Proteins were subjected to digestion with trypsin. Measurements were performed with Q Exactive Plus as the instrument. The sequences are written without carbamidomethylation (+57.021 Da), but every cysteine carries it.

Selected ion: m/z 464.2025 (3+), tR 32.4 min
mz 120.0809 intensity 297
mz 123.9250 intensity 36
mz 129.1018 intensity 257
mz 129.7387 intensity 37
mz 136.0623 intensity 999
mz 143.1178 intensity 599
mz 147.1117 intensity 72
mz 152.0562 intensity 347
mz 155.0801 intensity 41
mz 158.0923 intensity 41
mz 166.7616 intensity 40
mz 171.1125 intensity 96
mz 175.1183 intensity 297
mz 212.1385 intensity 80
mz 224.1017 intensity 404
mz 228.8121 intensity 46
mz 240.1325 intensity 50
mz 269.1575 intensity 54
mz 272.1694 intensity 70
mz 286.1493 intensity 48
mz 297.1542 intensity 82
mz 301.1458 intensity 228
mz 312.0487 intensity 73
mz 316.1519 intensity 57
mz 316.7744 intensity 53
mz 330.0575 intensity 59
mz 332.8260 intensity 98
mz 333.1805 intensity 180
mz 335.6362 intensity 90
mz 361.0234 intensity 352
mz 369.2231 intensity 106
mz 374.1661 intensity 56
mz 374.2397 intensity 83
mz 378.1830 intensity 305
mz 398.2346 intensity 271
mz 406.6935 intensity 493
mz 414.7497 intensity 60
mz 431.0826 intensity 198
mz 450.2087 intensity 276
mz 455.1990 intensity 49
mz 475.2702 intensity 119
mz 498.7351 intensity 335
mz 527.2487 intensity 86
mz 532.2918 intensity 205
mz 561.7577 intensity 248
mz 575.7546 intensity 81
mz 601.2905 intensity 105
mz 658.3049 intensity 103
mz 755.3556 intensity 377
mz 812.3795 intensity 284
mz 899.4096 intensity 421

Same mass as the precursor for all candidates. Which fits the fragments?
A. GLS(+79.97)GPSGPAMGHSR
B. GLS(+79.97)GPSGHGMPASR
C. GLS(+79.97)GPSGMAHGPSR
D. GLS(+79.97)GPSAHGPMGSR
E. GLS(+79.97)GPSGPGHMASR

Option E. Series b and y, matched ions: 11 for A, 10 for B, 10 for C, 8 for D and 13 for E.

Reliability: very high, 99%
Peak assignments: a2 143.1178 | int(GP) 155.0801 | y1-NH3 158.0923 | b2 171.1125 | y1 175.1183 | y4-NH3 2+ 224.1017 | b3-H3PO4 240.1325 | b4-H3PO4 297.1542 | y5 2+ 301.1458 | y7 2+ 378.1830 | y8 2+ 406.6935 | y9 2+ 450.2087 | y10 2+ 498.7351 | y11 2+ 527.2487 | y12-H3PO4 2+ 561.7577 | y5 601.2905 | y6 658.3049 | y7 755.3556 | y8 812.3795 | y9 899.4096